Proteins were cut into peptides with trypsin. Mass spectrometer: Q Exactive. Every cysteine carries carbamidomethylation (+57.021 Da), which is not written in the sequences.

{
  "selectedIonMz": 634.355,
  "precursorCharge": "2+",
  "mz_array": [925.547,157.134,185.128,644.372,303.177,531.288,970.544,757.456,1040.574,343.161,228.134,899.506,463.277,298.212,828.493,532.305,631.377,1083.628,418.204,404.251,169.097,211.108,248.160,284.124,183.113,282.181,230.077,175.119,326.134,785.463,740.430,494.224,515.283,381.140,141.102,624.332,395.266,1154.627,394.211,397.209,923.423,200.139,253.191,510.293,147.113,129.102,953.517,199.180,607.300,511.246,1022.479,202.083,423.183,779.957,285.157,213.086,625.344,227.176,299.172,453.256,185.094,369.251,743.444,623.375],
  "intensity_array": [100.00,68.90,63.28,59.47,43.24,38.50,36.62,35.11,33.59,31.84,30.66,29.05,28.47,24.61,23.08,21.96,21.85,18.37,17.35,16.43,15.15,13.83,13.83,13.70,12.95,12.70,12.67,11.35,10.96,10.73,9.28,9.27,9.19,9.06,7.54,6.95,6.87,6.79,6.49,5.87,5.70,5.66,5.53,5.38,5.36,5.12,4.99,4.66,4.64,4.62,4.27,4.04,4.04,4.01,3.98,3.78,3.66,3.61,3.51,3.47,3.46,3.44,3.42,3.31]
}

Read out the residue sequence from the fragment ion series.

The neutral mass calculated from the precursor m/z 634.355 and charge 2+ is 1266.695 Da.

y series, C-terminal residue first, counted from water plus a proton (19.018):
y1 175.119: +156.101 = R
y(n) 303.177: +128.058 = possibly Q, or A + G
y(n) 418.204: +115.027 = D
y(n) 531.288: +113.084 = L/I
y(n) 644.372: +113.084 = L/I
y(n) 757.456: +113.084 = L/I
y(n) 828.493: +71.037 = A
y(n) 925.547: +97.054 = P
y(n) 1040.574: +115.027 = D
What is left from the last y ion to MH+: 227.13 = possibly A + R, or L/I + N, or Q + V

b series read N-terminus first; origin at a proton (1.007):
b2 228.134: +227.127 = possibly A + R, or L/I + N, or Q + V
b3 343.161: +115.027 = D
b5 511.246: +168.085 = possibly A + P
b6 624.332: +113.086 = L/I

So far the sequence reads <gap 227.127>DPALLLD<gap 128.058>R, with masses in place of the unread parts. Read L as L or I.

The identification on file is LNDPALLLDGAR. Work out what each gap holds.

LN accounts for the 227.127 gap (calc. 227.127).
GA accounts for the 128.058 gap (calc. 128.059).
The peptide's calculated mass is 1266.693 Da.

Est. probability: 0.99
Annotated peaks:
ion	m/z
PA-CO internal	141.102
AL-CO internal	157.134
PA internal	169.097
y1	175.119
DP-CO internal	185.094
AL internal	185.128
LL-CO internal	199.180
a2	200.139
ND-CO internal	202.083
b2-NH3	211.108
DP internal	213.086
LL internal	227.176
b2	228.134
ND internal	230.077
PAL internal	282.181
DPA internal	284.124
ALL internal	298.212
y3	303.177
b3-NH3	326.134
b3	343.161
PALL internal	395.266
DPAL internal	397.209
y4	418.204
b4-NH3	423.183
y9²⁺	463.277
b5-NH3	494.224
b5	511.246
y5	531.288
PALLLD internal	623.375
b6	624.332
prec-H2O²⁺	625.344
y6	644.372
y7-NH3	740.430
y7	757.456
y8	828.493
y9	925.547
y10	1040.574